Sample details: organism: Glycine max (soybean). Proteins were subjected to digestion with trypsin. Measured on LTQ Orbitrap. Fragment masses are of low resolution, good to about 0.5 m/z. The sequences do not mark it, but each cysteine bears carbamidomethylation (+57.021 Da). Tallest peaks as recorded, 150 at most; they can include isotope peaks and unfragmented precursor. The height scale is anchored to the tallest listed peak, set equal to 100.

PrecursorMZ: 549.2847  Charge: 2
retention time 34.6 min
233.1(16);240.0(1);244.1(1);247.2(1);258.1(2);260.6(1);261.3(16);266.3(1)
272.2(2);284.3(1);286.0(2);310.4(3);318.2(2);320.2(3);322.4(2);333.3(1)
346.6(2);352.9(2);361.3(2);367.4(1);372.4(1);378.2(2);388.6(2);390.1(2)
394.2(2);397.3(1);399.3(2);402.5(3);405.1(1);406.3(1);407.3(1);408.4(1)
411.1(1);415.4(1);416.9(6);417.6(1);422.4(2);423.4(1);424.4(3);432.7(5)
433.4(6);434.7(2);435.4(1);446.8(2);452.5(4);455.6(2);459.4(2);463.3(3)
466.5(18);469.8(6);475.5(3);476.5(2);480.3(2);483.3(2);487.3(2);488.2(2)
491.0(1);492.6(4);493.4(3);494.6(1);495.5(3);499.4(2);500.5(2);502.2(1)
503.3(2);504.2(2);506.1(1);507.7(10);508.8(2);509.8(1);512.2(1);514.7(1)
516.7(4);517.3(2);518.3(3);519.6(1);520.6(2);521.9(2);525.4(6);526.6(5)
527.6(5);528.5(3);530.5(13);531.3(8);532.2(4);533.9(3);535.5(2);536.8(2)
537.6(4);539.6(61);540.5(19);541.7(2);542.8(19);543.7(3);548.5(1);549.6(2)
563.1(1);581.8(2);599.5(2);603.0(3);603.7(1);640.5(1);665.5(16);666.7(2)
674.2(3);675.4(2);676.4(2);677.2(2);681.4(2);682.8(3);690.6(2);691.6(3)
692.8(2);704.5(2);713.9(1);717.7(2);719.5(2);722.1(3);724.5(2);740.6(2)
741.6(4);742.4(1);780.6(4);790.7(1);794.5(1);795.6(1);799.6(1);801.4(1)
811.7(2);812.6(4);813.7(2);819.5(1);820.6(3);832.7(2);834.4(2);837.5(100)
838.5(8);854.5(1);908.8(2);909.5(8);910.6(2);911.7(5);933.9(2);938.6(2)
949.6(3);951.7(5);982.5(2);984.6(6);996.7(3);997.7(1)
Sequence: LFGDLGANYK
P(correct): 0.99
Calculated mass: 1096.5553 Da | Neutral mass: 1096.555 Da
Matched peaks: 310.4 -> y2, 424.4 -> y3, 495.5 -> y4, 665.5 -> y6, 780.6 -> y7, 837.5 -> y8, 984.6 -> y9, 261.3 -> b2, 433.4 -> b4, 951.7 -> b9, 233.1 -> a2, 838.5 -> y8 iso1